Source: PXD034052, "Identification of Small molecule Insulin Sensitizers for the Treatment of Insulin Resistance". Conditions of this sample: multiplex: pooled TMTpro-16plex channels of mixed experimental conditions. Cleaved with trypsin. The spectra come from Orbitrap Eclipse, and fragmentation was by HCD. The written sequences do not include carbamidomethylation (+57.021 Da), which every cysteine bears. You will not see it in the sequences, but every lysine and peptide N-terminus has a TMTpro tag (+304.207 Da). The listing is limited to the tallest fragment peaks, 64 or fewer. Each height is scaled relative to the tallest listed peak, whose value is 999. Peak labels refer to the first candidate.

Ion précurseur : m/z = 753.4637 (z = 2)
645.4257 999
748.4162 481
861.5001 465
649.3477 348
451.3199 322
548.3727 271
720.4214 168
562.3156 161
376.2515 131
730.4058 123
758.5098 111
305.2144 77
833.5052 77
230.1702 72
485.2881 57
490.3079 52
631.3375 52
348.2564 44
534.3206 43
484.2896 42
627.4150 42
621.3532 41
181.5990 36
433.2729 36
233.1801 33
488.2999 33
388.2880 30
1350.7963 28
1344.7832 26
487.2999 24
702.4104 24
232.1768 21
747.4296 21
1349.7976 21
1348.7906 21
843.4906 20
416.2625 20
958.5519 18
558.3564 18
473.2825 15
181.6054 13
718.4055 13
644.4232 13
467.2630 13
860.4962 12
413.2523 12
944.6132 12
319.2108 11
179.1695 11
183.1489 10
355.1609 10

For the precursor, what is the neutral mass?
In daltons, 1504.913, from (m/z − 1.00728) × 2.

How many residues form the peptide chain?
Length: 9 residues.

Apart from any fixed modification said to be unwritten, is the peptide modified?
Negative.

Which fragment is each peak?
* 451.3199 = y1 +K
* 548.3727 = y2 +P
* 645.4257 = y3 +P
* 758.5098 = y4 +L
* 944.6132 = y6 +SV
* 376.2515 = b1 +A
* 433.2729 = b2 +G
* 562.3156 = b3 +E
* 649.3477 = b4 +S
* 748.4162 = b5 +V
* 861.5001 = b6 +L
* 958.5519 = b7 +P
* 627.4150 = y3-H2O
* 631.3375 = b4-H2O
* 730.4058 = b5-H2O
* 843.4906 = b6-H2O
* 348.2564 = a1
* 534.3206 = a3
* 621.3532 = a4
* 720.4214 = a5
* 833.5052 = a6
* 305.2144 = intact tag

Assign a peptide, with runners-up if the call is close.
AGESVLPPK (confidence 99%)

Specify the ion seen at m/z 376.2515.
mz=376.2515; ion=b1; description=the first residue (A), charge 1+

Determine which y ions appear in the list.
y1, y2, y3, y4 and y6.

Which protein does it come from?
Protein PRRC2C (Prrc2c, Q3TLH4), residues 1499 to 1507.

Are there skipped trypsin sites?
There are none.